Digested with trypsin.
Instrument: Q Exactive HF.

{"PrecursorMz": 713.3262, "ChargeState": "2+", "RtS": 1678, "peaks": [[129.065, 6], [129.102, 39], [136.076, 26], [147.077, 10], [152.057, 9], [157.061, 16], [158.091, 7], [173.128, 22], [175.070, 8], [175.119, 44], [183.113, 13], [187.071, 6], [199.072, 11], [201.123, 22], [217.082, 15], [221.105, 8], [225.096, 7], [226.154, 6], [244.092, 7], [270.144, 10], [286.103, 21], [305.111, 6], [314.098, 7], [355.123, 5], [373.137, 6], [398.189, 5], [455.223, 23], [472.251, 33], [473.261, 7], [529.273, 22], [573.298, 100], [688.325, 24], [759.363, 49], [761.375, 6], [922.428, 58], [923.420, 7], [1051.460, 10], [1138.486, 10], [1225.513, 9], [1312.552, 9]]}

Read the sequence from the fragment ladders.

The precursor, m/z 713.3262 with charge state 2+, has neutral mass 1424.638 Da.

Reading the y ions from the C-terminus, with water plus a proton (19.018) as the start:
y1 175.119: +156.101 = R
y? 472.251: +297.132 = a stretch that the mass alone does not identify
y? 573.298: +101.047 = T
y? 688.325: +115.027 = D
y? 759.363: +71.038 = A
y? 922.428: +163.065 = Y
y? 1138.486: +216.058 = a mass that would fit D + T, or E + S
y? 1312.552: +174.066 = a mass that would fit A + C, or S + S
Taking the last y ion from MH+ leaves 113.09 = L/I

b ladder, starting at 1.007 for a proton, read from the N-terminus:
b2 201.123: +200.116 = a mass that would fit L/I + S, or T + V
b? 1051.460: +850.337 = a stretch that the mass alone does not identify
Remainder from the last b ion to MH+ minus water: 356.17 = a stretch that the mass alone does not identify

From b 201.123, y 1312.552 and the neutral mass: 87.02 = S
From b 201.123, y 1138.486 and the neutral mass: 87.04 = S
From b 1051.460, y 472.251 and the neutral mass: 97.06 = P
From b 1051.460, y 175.119 and the neutral mass: 200.07 = a mass that would fit A + E, or C + P

Combined: LSS[216.058]YADTP[200.07]R. These steps give only the mass of each gap. Any L could be I.

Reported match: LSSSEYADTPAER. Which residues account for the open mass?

SE weighs 216.075, for the gap of 216.058.
AE weighs 200.080, for the gap of 200.07.
Whole peptide: calculated 1424.642 Da, measured 1424.638.

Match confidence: firm, 99%
Ion assignments:
Y immonium: 136.076
SS-CO internal: 147.077
SS-H2O internal: 157.061
y1-NH3: 158.091
a2: 173.128
SS internal: 175.070
y1: 175.119
b2-H2O: 183.113
AD internal: 187.071
SE-H2O internal: 199.072
b2: 201.123
SE internal: 217.082
b3-H2O: 270.144
y4-NH3: 455.223
y4: 472.251
y5: 573.298
y6: 688.325
y7: 759.363
y8: 922.428
b10: 1051.460
y10: 1138.486
y12: 1312.552